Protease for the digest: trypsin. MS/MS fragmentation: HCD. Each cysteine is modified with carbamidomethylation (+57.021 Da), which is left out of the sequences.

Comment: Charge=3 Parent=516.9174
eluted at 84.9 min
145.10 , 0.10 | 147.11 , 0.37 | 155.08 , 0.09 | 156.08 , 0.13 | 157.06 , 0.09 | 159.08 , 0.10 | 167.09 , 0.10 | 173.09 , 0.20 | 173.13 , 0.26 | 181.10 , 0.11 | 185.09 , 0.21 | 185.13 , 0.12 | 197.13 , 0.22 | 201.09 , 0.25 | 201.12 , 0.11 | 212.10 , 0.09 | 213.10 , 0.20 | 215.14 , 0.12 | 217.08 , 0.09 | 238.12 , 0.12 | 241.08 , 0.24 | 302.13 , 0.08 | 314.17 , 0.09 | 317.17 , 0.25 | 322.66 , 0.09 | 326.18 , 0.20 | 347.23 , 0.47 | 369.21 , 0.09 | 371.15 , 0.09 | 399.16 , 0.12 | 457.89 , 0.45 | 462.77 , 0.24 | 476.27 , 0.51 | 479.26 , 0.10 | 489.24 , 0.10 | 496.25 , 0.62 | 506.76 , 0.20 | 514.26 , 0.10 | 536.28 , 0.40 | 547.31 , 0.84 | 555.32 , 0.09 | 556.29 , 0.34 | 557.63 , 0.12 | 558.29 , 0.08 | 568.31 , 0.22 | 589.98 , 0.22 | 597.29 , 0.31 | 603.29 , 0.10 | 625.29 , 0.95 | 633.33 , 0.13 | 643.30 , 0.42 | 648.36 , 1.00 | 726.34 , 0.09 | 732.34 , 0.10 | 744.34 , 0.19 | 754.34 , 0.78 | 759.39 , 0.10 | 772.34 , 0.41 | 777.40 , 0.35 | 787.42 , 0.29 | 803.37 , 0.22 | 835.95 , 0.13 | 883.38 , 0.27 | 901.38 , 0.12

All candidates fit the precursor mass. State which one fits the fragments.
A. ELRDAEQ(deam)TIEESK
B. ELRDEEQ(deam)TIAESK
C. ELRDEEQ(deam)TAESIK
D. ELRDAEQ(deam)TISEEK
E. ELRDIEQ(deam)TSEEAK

Select C (ELRDEEQ(deam)TAESIK).

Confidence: confident
Peaks accounted for:
- 145.10: int. TA-28
- 147.11: y1
- 155.08: int. TA-18
- 173.09: int. TA
- 173.13: int. SI-28
- 201.09: int. AE
- 201.12: int. SI
- 215.14: a2
- 217.08: int. ES
- 302.13: int. Q(deam)TA
- 347.23: y3
- 476.27: y4
- 496.25: b4-18
- 514.26: b4
- 547.31: y5
- 625.29: b5-18
- 643.30: b5
- 648.36: y6
- 754.34: b6-18
- 759.39: y7-18
- 772.34: b6
- 777.40: y7
- 883.38: b7-18
- 901.38: b7